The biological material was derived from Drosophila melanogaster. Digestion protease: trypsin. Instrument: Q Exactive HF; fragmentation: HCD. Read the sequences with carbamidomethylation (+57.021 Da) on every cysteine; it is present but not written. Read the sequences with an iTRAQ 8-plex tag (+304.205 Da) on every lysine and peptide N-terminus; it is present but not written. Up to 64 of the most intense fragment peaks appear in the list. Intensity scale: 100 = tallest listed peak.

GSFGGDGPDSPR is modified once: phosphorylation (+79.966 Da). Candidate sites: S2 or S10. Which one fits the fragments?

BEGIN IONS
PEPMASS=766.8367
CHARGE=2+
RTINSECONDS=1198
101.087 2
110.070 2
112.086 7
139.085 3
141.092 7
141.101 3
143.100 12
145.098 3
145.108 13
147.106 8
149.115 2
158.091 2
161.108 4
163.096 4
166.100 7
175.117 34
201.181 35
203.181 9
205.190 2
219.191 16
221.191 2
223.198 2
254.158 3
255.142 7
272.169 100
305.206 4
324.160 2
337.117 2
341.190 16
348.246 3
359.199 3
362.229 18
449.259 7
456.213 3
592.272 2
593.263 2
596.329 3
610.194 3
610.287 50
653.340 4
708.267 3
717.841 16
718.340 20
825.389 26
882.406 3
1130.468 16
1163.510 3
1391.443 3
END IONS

The site is S10, that is, GSFGGDGPDS[+79.9663]PR. The site that agrees with b2 at 449.259, b4 at 653.340 and b6 at 825.389 is S10 and not S2.

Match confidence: secure
Matched peaks: 112.086 -> imm. R-NH3, 158.091 -> y1-NH3, 175.117 -> y1, 254.158 -> y2-H2O, 255.142 -> y2-NH3, 272.169 -> y2, 341.190 -> y3-H3PO4, 362.229 -> b1, 449.259 -> b2, 456.213 -> y4-H3PO4, 596.329 -> b3, 610.287 -> y6-H3PO4, 653.340 -> b4, 708.267 -> y6, 717.841 -> prec-H3PO4^2+, 718.340 -> prec-H3PO4^2+ iso1, 825.389 -> b6, 882.406 -> b7, 1163.510 -> b10-H3PO4